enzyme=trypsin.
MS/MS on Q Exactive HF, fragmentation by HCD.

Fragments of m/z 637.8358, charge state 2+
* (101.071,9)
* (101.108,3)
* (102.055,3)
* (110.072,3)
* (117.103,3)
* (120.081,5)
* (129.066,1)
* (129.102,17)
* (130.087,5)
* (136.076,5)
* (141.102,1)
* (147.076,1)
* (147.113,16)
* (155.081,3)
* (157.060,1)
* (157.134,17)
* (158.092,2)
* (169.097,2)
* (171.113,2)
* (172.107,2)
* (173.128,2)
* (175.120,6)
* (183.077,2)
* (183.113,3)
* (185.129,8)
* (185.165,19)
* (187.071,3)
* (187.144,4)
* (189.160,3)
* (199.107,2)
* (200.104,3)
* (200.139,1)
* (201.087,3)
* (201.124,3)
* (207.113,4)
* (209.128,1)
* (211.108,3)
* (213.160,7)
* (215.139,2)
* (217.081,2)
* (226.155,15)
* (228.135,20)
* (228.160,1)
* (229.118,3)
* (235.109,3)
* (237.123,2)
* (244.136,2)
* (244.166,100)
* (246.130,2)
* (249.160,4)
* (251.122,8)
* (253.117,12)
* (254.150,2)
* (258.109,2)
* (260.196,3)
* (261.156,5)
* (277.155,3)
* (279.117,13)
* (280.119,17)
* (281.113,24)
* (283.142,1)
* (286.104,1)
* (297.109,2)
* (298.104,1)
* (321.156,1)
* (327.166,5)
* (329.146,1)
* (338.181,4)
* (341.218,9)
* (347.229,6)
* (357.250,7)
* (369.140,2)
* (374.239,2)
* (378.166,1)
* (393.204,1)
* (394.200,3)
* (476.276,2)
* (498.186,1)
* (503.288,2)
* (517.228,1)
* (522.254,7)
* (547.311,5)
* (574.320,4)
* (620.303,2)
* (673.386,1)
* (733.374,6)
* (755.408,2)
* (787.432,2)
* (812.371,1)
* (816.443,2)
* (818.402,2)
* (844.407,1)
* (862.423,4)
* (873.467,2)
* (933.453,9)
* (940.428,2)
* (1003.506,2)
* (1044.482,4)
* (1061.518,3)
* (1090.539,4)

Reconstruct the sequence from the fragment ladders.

Converting the precursor at m/z 637.8358 (2+) to neutral mass gives 1273.657 Da.

With water plus a proton (19.018) as the starting point, the y ladder from the C-terminus reads:
y1 147.113: +128.095 = K
y2 261.156: +114.043 = N
y3 374.239: +113.083 = L/I
y4 503.288: +129.049 = E
y5 574.320: +71.032 = A
y6 673.386: +99.066 = V
y7 787.432: +114.046 = N
y9 1003.506: +216.074 = a gap consistent with D + T, or E + S
y10 1090.539: +87.033 = S
Interval from the last y ion to the full peptide (MH+): 184.13 = a gap consistent with A + L/I

The steps fix (184.13 Da)S(216.074 Da)NVAELNK, where a mass stands for residues that they leave open. L is written for L/I.

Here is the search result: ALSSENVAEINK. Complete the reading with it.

The gap of 184.13 is AL, calculated 184.121.
The gap of 216.074 is SE, calculated 216.075.
Total: 1273.651 Da calculated, 1273.657 Da from the precursor.

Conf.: 99%
Fragment matches: 101.108 imm K | 102.055 imm E | 129.102 y1-H2O | 130.087 y1-NH3 | 147.113 y1 | 157.134 a2 | 185.129 b2 | 244.166 a3 | 254.150 b3-H2O | 261.156 y2 | 374.239 y3 | 503.288 y4 | 574.320 y5 | 673.386 y6 | 787.432 y7 | 1003.506 y9 | 1090.539 y10